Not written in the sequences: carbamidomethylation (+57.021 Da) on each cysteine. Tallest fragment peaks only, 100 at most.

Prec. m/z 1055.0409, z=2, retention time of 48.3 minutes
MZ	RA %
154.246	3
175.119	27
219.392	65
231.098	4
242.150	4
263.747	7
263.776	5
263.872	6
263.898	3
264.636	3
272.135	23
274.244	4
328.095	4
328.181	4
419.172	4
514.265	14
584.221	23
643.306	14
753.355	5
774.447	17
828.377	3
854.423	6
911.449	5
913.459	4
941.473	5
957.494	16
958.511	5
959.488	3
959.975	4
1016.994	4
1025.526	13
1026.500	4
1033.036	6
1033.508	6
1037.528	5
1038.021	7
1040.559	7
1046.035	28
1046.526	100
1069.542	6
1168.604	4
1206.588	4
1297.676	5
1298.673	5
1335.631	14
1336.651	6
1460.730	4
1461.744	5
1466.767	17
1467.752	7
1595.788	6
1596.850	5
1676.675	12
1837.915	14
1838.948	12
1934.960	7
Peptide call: RDLEEANIQHESTLANLR (0.99)
Mods: none
Elemental formula: C87H145N29O32
Bond coverage: 11 of 17
Identified fragments: parent-NH3++ at 1046.53; parent-H2O++ at 1046.04; y1 at 175.12; b2 at 272.14; y13 at 1466.77; y7 at 774.45; y16 at 1837.92; b5 at 643.31; b11 at 1335.63; b4 at 514.27; b17 at 1934.96; y9 at 1040.56; b9 at 1069.54; y14 at 1595.79; b15++ at 854.42; b16++ at 911.45; b8 at 941.47; b13-H2O++ at 753.36; b10 at 1206.59; IQ internal at 242.15; y10 at 1168.60; b7 at 828.38; b17-NH3++ at 959.49

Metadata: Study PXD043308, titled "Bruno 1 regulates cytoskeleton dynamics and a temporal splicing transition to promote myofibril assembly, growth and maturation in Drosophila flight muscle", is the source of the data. organism=Drosophila melanogaster. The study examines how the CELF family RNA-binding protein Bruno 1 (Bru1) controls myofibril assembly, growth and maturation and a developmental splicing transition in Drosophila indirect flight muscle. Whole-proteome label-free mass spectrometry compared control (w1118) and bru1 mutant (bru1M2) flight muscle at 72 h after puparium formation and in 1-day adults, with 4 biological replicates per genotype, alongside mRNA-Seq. The sample: material: flight muscle. Digested with trypsin. Mass spectrometer Q Exactive HF, fragmentation HCD.